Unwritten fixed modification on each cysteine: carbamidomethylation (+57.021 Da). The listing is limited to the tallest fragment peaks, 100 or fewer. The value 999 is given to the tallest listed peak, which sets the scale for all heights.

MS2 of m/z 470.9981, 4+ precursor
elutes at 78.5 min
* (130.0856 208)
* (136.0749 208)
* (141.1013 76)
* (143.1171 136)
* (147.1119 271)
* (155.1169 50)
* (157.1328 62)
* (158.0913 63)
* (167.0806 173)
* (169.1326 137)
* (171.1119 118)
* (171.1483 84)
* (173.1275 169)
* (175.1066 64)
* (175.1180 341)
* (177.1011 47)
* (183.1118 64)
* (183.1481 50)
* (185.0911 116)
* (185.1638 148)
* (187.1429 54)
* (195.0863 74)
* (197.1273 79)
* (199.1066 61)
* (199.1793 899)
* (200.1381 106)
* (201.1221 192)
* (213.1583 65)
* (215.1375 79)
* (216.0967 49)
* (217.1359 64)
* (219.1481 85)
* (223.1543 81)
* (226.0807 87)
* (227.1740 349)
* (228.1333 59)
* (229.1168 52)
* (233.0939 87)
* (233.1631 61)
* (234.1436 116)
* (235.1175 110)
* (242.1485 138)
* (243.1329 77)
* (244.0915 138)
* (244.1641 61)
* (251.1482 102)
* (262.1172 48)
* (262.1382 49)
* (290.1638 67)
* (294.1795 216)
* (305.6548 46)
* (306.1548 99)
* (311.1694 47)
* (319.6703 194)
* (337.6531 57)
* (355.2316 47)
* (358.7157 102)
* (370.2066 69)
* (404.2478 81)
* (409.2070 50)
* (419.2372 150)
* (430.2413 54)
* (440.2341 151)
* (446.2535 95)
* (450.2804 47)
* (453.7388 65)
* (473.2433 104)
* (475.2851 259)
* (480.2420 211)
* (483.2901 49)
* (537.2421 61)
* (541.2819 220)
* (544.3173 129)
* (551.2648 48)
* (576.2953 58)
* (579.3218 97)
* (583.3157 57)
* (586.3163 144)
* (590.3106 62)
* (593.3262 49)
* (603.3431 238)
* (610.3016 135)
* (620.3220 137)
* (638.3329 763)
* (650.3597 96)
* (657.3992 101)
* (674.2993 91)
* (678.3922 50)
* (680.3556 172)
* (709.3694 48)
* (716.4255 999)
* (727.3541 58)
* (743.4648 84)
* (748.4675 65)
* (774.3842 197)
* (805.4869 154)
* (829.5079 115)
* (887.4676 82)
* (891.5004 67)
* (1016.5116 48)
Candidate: APHLPSGGGLENLPTGAHR (99%)
Formula: C81H129N27O25; Monoisotopic mass: 1879.9653 Da; Precursor error: -1.1 ppm; Cleavages seen: 9 of 18; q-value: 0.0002; Taxon: Sparus aurata; Observed mass: 1879.963 Da; Order taken from the database: A1-H3, P5-G9, N12-L13, G16-H18
Matched peaks: 141.10 is a2, 158.09 is y1-17, 175.12 is y1, 228.13 is internal-GGL, 262.14 is y5-18(2+), 306.15 is b3, 319.67 is y6(2+), 419.24 is b4, 440.23 is y4, 541.28 is y5, 620.32 is y6-18, 638.33 is y6, 774.38 is b9, 887.47 is b10, 1016.51 is b11
Likely also present: LIIQAGISK/2 at m/z 471.80, with 147.11 is y1, 227.17 is b2, 234.14 is y2, 404.25 is y4, 475.29 is y5, 603.34 is y6, 716.43 is y7, 829.51 is y8

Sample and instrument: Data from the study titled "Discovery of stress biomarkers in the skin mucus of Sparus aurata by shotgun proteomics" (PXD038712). Sample: Sparus aurata. The sample: material: skin mucus; treatment: hypoxia. Proteolysis: trypsin. Instrument: Q Exactive.